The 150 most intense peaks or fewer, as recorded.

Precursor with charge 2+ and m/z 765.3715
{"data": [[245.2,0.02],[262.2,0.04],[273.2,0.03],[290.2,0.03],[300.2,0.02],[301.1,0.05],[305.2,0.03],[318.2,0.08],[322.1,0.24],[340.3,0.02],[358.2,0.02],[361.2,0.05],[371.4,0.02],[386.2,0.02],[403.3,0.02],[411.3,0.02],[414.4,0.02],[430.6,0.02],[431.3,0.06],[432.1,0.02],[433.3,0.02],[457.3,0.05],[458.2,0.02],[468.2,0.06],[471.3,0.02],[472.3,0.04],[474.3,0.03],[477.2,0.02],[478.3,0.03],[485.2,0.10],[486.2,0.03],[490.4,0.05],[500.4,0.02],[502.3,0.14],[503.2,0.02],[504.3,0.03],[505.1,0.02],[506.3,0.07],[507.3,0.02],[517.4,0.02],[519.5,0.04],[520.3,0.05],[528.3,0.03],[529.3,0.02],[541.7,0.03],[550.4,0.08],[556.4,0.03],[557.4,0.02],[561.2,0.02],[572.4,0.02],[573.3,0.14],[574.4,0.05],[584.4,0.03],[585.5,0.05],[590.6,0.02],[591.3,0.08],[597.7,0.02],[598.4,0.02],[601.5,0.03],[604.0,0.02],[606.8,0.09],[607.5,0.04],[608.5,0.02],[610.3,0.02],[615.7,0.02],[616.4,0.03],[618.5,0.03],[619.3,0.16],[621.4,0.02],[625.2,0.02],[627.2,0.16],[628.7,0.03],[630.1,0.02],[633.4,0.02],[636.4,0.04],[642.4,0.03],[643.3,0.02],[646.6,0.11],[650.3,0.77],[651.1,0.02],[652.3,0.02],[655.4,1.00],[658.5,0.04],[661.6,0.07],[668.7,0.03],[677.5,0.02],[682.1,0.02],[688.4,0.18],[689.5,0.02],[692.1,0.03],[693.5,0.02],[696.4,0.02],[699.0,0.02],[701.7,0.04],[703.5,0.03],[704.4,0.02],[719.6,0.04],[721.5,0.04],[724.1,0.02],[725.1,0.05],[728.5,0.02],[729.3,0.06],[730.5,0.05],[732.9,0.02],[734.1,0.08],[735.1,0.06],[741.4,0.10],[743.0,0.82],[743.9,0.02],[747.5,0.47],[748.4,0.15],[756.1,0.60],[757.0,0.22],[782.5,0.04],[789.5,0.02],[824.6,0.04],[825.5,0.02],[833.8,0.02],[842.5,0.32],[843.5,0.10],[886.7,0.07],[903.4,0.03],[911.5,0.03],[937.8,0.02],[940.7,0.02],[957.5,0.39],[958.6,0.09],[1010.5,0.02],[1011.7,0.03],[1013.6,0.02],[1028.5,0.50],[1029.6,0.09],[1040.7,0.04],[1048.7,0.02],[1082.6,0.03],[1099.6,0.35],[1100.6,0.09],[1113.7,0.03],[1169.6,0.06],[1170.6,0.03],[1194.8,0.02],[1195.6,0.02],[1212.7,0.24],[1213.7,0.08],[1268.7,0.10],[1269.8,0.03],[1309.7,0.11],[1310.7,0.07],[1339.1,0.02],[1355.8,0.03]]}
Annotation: 262.2 (y2) | 361.2 (y3) | 490.4 (y4) | 741.4 (y6) | 842.5 (y7) | 957.5 (y8) | 1028.5 (y9) | 1099.6 (y10) | 550.4 (y10^2) | 1212.7 (y11) | 606.8 (y11^2) | 1309.7 (y12) | 655.4 (y12^2) | 318.2 (b2) | 431.3 (b3) | 502.3 (b4) | 573.3 (b5) | 688.4 (b6) | 903.4 (b8) | 1040.7 (b9) | 1169.6 (b10) | 1268.7 (b11) | 1355.8 (b12) | 472.3 (y4-H2O) | 824.6 (y7-H2O) | 1082.6 (y10-NH3) | 646.6 (y12-H2O^2) | 300.2 (b2-H2O) | 290.2 (a2) | 474.3 (a4) | 756.1 (prec-H2O^2) | 432.1 (b3+i) | 503.2 (b4+i) | 574.4 (b5+i) | 689.5 (b6+i) | 843.5 (y7+i) | 958.6 (y8+i) | 1029.6 (y9+i) | 1100.6 (y10+i) | 1170.6 (b10+i) | 1213.7 (y11+i) | 1269.8 (b11+i) | 1310.7 (y12+i)
Rank 1: (cam)-YPLAADTNHEVSR [0.80]

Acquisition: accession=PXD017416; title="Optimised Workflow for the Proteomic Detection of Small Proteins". In terms of species, the sample is from Bacillus subtilis subsp. subtilis str. 168. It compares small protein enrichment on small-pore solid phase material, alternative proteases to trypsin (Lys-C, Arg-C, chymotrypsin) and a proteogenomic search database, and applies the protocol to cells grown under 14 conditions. Conditions of this sample: strain: 168 trp+; material: cells; extract: trypsin digest; method: LTQ Orbitrap Elite, CID. The peptides come from proteins digested with trypsin. The fragments were produced by CID. Fragment m/z values are accurate only to about 0.5.